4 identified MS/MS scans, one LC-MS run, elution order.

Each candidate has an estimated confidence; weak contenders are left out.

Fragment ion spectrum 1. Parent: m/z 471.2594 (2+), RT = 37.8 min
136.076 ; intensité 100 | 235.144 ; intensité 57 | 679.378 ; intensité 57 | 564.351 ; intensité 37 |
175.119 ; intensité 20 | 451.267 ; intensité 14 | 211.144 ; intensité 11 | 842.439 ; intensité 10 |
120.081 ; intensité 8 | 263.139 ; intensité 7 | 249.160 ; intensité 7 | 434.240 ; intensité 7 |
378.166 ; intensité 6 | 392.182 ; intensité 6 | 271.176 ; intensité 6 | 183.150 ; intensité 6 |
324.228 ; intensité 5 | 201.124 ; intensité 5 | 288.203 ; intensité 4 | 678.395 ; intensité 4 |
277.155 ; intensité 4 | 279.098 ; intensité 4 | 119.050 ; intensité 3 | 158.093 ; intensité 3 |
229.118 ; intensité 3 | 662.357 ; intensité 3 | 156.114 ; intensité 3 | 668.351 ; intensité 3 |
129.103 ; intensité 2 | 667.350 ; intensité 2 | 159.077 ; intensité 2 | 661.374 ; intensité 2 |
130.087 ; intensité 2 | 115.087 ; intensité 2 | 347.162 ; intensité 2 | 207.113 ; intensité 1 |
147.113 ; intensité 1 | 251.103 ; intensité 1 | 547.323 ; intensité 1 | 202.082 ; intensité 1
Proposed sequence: VYN[+0.9840]IYIR (almost certain)
Monoisotopic mass: 940.5018 Da
Precursor mass error: +2.6 ppm
Matched intensity: 86%
Bond coverage: 6 of 6
Source protein: Adhesion G-protein coupled receptor G5 (ADGRG5, Q8IZF4)
Species: Homo sapiens
Residues the ladder does not order: none
Peaks accounted for: 136.08 [immonium Y], 235.14 [a2], 679.38 [y5], 564.35 [y4], 175.12 [y1], 451.27 [y3], 842.44 [y6], 263.14 [b2], 249.16 [internal IY-CO], 434.24 [y3-NH3], 378.17 [b3], 392.18 [internal YN[+0.9840]I], 271.18 [y2-NH3], 201.12 [internal N[+0.9840]I-CO], 288.20 [y2], 277.16 [internal IY], 279.10 [internal YN[+0.9840]], 158.09 [y1-NH3], 229.12 [internal N[+0.9840]I], 662.36 [y5-NH3], 251.10 [internal YN[+0.9840]-CO], 547.32 [y4-NH3]

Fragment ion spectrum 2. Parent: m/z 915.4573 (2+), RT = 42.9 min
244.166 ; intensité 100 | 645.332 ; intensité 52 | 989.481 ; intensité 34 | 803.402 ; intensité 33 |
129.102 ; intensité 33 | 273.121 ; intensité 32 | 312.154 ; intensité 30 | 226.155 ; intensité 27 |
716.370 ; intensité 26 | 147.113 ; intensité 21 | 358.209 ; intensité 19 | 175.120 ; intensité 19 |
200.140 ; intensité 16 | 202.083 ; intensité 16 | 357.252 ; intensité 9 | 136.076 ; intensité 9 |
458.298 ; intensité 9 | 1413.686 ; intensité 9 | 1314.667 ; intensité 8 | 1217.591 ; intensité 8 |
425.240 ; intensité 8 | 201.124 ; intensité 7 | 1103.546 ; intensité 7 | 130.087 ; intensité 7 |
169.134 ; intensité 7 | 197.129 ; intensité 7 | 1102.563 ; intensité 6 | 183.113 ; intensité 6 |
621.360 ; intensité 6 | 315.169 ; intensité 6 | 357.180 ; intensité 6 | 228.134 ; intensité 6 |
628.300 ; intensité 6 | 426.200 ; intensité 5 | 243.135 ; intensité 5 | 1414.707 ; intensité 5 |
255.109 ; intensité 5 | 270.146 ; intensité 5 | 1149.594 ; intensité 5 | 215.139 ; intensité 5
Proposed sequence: VTTN[+0.9840]PVDLWSAPSSQAR (almost certain)
Monoisotopic mass: 1828.8955 Da
Precursor mass error: +2.5 ppm
Matched intensity: 37%
Bond coverage: 8 of 16
Source protein: NPC intracellular cholesterol transporter 1 (NPC1, O15118)
Species: Homo sapiens
Residues the ladder does not order: V1-T2, T3-V6, P12-A16
Peaks accounted for: 645.33 [y6], 989.48 [y9], 803.40 [y8], 312.15 [internal N[+0.9840]PV], 716.37 [y7], 175.12 [y1], 1217.59 [y11], 425.24 [internal PVDL], 201.12 [b2], 1102.56 [y10], 183.11 [b2-H2O], 628.30 [y6-NH3]

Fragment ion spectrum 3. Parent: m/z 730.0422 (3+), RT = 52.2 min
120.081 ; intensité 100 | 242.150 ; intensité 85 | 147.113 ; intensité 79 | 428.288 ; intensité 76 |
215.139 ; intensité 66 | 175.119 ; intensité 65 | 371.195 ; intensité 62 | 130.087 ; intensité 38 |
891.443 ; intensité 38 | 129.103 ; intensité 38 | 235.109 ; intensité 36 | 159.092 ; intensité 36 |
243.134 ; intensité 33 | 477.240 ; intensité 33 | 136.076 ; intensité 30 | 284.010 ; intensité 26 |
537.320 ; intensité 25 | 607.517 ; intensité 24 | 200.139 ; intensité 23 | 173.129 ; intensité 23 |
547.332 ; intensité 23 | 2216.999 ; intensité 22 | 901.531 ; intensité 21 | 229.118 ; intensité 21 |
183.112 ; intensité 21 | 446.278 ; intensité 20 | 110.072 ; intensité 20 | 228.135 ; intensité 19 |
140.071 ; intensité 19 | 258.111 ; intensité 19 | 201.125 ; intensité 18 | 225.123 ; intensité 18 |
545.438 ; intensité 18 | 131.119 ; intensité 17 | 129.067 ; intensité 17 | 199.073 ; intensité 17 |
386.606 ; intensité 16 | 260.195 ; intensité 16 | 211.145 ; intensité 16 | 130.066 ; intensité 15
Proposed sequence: LQELADASENLLTENTWLK (highly likely)
Monoisotopic mass: 2187.1059 Da
Precursor mass error: -0.5 ppm
Matched intensity: 36%
Bond coverage: 7 of 18
Source protein: Thioredoxin domain-containing protein 11 (TXNDC11, Q6PKC3)
Species: Homo sapiens
Residues the ladder does not order: L1-Q2, L4-L12, T13-N15
Peaks accounted for: 242.15 [b2], 147.11 [y1], 371.20 [b3], 130.09 [y1-NH3], 891.44 [y7], 129.10 [y1-H2O], 159.09 [immonium W], 547.33 [y4], 446.28 [y3], 258.11 [internal ADA], 225.12 [b2-NH3], 260.20 [y2]

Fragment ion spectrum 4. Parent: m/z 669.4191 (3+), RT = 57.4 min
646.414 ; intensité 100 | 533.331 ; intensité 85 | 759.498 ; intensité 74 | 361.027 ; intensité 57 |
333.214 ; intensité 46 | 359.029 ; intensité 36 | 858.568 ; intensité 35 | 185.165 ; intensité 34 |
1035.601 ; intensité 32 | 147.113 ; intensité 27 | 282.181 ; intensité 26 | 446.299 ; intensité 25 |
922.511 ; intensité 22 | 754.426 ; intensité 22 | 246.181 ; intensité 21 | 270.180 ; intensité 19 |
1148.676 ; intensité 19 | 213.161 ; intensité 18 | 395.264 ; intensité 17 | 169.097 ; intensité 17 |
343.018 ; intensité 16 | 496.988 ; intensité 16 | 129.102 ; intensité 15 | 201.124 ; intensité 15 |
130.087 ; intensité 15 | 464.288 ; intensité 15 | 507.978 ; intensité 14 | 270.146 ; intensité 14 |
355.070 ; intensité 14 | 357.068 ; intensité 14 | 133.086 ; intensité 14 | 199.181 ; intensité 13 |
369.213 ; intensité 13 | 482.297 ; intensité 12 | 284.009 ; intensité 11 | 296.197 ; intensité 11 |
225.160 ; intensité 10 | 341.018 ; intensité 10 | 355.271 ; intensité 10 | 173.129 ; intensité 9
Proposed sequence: LGVLGWGAPALLVLLSLSVK (almost certain)
Monoisotopic mass: 2005.2340 Da
Precursor mass error: +0.7 ppm
Matched intensity: 70%
Bond coverage: 12 of 19
Source protein: Adhesion G-protein coupled receptor G5 (ADGRG5, Q8IZF4)
Species: Homo sapiens
Residues the ladder does not order: L1-V3, L4-A8, P9-A10
Peaks accounted for: 646.41 [y6], 533.33 [y5], 759.50 [y7], 333.21 [y3], 858.57 [y8], 185.17 [internal VL-CO], 1035.60 [b11], 147.11 [y1], 282.18 [internal PAL], 446.30 [y4], 922.51 [b10], 754.43 [b8], 246.18 [y2], 270.18 [b3], 1148.68 [b12], 213.16 [internal VL], 395.26 [internal PALL], 169.10 [internal AP], 129.10 [y1-H2O], 201.12 [internal LS], 130.09 [y1-NH3], 173.13 [internal LS-CO]

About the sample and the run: Source species: Homo sapiens. The digest was prepared with trypsin. Fragmentation | HCD.